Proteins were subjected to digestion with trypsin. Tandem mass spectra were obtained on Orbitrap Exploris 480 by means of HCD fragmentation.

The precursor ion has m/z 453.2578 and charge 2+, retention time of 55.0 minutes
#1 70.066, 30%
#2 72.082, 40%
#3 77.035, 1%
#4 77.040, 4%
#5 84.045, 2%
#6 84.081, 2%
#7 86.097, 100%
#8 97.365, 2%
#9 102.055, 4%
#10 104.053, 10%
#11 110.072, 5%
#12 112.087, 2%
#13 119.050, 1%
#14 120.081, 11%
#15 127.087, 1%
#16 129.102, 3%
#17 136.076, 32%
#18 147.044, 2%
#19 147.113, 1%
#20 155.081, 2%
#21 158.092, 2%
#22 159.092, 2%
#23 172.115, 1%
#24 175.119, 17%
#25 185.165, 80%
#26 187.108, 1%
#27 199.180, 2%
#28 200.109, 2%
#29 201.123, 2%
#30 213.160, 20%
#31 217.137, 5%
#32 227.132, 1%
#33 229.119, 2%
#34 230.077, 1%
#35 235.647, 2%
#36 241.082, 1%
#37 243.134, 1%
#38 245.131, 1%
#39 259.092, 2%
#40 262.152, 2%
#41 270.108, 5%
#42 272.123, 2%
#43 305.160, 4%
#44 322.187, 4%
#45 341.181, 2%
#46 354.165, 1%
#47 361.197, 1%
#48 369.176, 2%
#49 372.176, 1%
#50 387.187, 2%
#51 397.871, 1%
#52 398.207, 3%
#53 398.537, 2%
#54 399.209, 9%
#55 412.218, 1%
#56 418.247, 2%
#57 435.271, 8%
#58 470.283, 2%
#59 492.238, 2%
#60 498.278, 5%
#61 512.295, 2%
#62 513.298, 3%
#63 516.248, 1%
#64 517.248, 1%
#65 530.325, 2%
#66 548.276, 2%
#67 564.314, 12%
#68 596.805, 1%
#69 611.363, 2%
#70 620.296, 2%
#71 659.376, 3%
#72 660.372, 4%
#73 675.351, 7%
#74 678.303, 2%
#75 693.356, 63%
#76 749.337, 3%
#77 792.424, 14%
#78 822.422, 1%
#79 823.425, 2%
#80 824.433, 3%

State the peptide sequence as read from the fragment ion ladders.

The precursor has m/z 453.2578 and charge 2+, which gives a neutral mass of 904.501 Da.

The y ions, taken from the C-terminus, build up from water plus a proton (19.018):
y1 175.119: +156.101 = R
y2 322.187: +147.068 = F
y3 435.271: +113.084 = L/I
y4 564.314: +129.043 = E
y5 693.356: +129.042 = E
y6 792.424: +99.068 = V
Step from the final y ion to the whole peptide (MH+): 113.08 = L/I

Record: peptide LVEELFR, matched; mass 904.502 Da, calculated. The masses do not tell L from I, so that choice is not read from the ladders.

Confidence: very strong
Explained peaks: 72.082: immonium V, 84.045: immonium E-H2O, 86.097: immonium L/I, 102.055: immonium E, 112.087: immonium R-NH3, 120.081: immonium F, 158.092: y1-NH3, 175.119: y1, 185.165: a2, 201.123: int VE-CO, 213.160: b2, 229.119: int VE, 241.082: int EE-H2O, 243.134: int EL, 259.092: int EE, 305.160: y2-NH3, 322.187: y2, 354.165: int EEL-H2O, 372.176: int EEL, 418.247: y3-NH3, 435.271: y3, 564.314: y4, 675.351: y5-H2O, 693.356: y5, 792.424: y6
Another precursor seems to contribute: RQNVLEQMWR (3+), giving 361.197: y2, 399.209: b3, 492.238: y3, 498.278: b4, 611.363: b5, 620.296: y4, 749.337: y5